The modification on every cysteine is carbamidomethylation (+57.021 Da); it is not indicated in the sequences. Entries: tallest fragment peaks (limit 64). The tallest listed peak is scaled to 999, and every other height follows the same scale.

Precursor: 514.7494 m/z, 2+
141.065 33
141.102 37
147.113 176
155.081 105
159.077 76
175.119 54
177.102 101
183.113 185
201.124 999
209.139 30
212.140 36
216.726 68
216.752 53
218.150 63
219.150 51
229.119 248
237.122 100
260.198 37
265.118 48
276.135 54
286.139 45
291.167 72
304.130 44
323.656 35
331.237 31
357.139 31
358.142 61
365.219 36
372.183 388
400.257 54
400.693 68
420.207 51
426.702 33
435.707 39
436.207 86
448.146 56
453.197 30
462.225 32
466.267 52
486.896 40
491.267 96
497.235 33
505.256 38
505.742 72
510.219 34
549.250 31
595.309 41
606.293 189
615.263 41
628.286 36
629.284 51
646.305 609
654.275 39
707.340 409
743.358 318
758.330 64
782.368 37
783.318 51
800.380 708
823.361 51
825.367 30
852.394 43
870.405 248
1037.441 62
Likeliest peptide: DLGPPEESGK
Chance of being right: 99%
Other possibilities: none
PTMs: none; Chemical formula: C43H69N11O18; Monoisotopic mass: 1027.4822 Da; Bonds covered: 8 of 9; Protein match: Solute carrier family 52, riboflavin transporter, member 3 (SLC52A3, Q5E9R1); Organism: Bos taurus
Marked peaks:
- 147.113: y1
- 291.167: y3
- 420.207: y4
- 549.250: y5
- 646.305: y6
- 323.656: y6 2+
- 743.358: y7
- 372.183: y7 2+
- 800.380: y8
- 400.693: y8 2+
- 229.119: b2
- 286.139: b3
- 825.367: b8
- 629.284: y6-NH3
- 782.368: y8-H2O
- 201.124: a2
- 505.742: p-H2O 2+
- 155.081: internal-GP
- 365.219: internal-LGPP
- 453.197: internal-PPEE
Probably co-isolated: GTYTDCAIK (2+, m/z 514.74): b2 159.077, y2 260.198, y3 331.237, y4 491.267, y5 606.293, y6 707.340, y7 870.405

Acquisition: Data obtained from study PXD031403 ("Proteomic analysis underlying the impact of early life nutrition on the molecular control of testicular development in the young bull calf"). Sample from Bos taurus. Sample conditions: material: testes parenchyma. The proteins were cleaved with trypsin. The measurements used Q Exactive as the mass spectrometer and HCD for fragmentation.